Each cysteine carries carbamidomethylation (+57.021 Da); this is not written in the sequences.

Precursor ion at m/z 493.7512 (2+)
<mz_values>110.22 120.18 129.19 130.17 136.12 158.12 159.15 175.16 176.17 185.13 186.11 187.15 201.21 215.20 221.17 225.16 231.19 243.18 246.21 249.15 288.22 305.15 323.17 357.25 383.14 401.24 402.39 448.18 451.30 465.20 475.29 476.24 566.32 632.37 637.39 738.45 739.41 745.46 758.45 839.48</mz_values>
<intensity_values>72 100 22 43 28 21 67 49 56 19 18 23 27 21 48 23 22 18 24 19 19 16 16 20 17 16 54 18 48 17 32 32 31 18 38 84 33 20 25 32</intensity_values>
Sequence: FTTADYLR
Confidence in the match: 99%
Modified residues: none; Formula: C45H67N11O14; Monoisotopic mass: 985.4869 Da; Precursor error: +1.0 ppm; Cleavages seen: 7 of 7; Source protein: Uncharacterized protein (Tb09.244.2620, Q38CX2); Residues: 259-266; Order taken from the database: none
Peaks accounted for: {"y1": 175.16, "y2": 288.22, "y3": 451.30, "y4": 566.32, "y5": 637.39, "y6": 738.45, "y7": 839.48, "b2": 249.15, "y1-NH3": 158.12, "b2-H2O": 231.19, "a2": 221.17, "imm(Y)": 136.12, "y6 13C": 739.41}

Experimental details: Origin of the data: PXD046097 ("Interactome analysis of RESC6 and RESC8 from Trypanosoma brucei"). Source organism: Trypanosoma brucei. Conditions of this sample: strain: procyclic form 29-13; material: mitochondrial extract; extract: streptavidin pulldown of biotinylated proteins; genotype: RESC6-TurboID, RESC14 RNAi. The sample was digested using trypsin. Instrument: Orbitrap Fusion Lumos (fragmentation by HCD). Fragment m/z values are accurate only to about 0.5.